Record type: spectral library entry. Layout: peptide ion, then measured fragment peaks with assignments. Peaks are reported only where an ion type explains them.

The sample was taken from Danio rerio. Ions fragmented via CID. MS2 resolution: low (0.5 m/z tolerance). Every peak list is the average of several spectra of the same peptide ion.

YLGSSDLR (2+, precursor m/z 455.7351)
x:249.0, rel:55, ion:a2
x:277.0, rel:24, ion:b2
x:288.0, rel:18, ion:y2
x:334.0, rel:2, ion:b3
x:421.2, rel:2, ion:b4
x:446.8, rel:12, ion:precursor-H2O^2+
x:577.4, rel:5, ion:y5
x:605.2, rel:5, ion:b6-H2O
x:616.4, rel:5, ion:y6-H2O
x:623.2, rel:8, ion:b6
x:634.4, rel:100, ion:y6
x:747.4, rel:2, ion:y7
Confidence: 99%

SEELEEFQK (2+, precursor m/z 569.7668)
x:217.0, rel:18, ion:b2
x:258.2, rel:14, ion:y2-NH3
x:346.2, rel:30, ion:b3
x:422.2, rel:20, ion:y3
x:431.2, rel:13, ion:a4
x:441.2, rel:11, ion:b4-H2O
x:551.2, rel:38, ion:y4
x:560.8, rel:48, ion:precursor-H2O^2+
x:680.4, rel:80, ion:y5
x:681.4, rel:26, ion:y5 iso1
x:717.4, rel:10, ion:b6
x:864.4, rel:15, ion:b7
x:904.4, rel:14, ion:y7-H2O
x:922.4, rel:100, ion:y7
x:923.4, rel:47, ion:y7 iso1
x:992.4, rel:45, ion:b8
x:993.4, rel:23, ion:b8 iso1
Confidence: 99%

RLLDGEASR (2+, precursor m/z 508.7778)
x:175.0, rel:6, ion:y1
x:333.2, rel:32, ion:y3
x:383.4, rel:4, ion:b3
x:480.4, rel:8, ion:b4-H2O
x:481.4, rel:14, ion:b4-NH3
x:498.4, rel:100, ion:b4
x:499.4, rel:27, ion:b4 iso1
x:519.4, rel:73, ion:y5
x:520.4, rel:20, ion:y5 iso1
x:634.4, rel:5, ion:y6
x:684.4, rel:19, ion:b6
x:685.4, rel:8, ion:b6 iso1
x:755.6, rel:6, ion:b7
x:860.4, rel:8, ion:y8
Confidence: 99%